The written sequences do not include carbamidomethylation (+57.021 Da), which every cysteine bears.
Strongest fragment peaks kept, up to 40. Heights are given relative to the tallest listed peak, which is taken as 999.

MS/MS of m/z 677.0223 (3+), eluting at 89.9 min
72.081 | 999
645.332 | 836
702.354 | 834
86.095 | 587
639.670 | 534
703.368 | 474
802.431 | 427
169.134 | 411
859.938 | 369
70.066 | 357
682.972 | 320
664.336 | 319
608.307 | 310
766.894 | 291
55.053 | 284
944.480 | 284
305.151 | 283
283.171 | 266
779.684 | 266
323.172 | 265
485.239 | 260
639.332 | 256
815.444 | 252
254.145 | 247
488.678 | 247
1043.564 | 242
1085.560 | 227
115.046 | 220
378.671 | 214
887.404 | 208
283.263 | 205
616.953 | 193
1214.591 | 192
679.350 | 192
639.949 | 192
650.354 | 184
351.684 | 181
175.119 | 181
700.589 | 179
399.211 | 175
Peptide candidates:
1. GGPVDPQTLVVELGPMEIR plus a sodium ion in place of a proton (+21.982 Da), site not determined 40%
Ions assigned: 175.119 -> y1, 645.332 -> y5, 323.172 -> y5²⁺, 702.354 -> y6, 351.684 -> y6²⁺, 815.444 -> y7, 944.480 -> y8, 1043.564 -> y9, 859.938 -> y15²⁺, 1085.560 -> b11, 1214.591 -> b12, 70.066 -> immonium P, 72.081 -> immonium V, 86.095 -> immonium L/I

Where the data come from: This one is from Morus alba. The protease here was trypsin. Acquired on 6550 iFunnel Q-TOF LC/MS with CID.